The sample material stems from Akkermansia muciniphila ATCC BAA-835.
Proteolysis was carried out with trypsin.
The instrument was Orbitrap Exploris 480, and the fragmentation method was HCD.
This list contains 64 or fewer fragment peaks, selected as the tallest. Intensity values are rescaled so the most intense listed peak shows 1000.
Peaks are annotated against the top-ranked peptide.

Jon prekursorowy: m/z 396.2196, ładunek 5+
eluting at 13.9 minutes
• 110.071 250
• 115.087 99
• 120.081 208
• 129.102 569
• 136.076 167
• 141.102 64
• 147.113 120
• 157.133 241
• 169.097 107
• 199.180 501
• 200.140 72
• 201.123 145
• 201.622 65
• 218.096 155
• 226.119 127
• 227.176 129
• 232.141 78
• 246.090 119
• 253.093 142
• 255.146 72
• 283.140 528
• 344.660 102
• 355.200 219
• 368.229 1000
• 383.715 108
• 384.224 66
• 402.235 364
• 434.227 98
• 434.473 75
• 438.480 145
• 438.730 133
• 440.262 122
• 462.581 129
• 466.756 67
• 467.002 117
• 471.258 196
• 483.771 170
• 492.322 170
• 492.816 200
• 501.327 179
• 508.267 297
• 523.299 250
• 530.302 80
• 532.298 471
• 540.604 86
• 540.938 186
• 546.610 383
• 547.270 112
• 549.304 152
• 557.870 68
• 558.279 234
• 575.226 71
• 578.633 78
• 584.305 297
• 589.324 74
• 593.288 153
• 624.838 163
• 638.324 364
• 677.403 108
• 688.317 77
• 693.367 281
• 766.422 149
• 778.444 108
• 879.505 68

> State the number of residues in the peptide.
Residue count: 17.

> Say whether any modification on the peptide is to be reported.
No modifications to list.

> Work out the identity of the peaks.
232.141 (y2 +GR), 523.299 (y4 +KY), 638.324 (y5 +D), 766.422 (y6 +K), 383.715 (y6^2+), 879.505 (y7 +L), 483.771 (y8^2+ +S), 532.298 (y9^2+ +P), 355.200 (y9^3+), 589.324 (y10^2+ +N), 624.838 (y11^2+ +A), 693.367 (y12^2+ +H), 462.581 (y12^3+), 508.267 (y13^3+ +H), 546.610 (y14^3+ +D), 584.305 (y15^3+ +L), 227.176 (b2 +LL), 199.180 (a2), 283.140 (ANP internal), 110.071 (H immonium), 136.076 (Y immonium)

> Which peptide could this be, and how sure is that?
LLLDHHANPSLKDKYGR
Confidence: 99%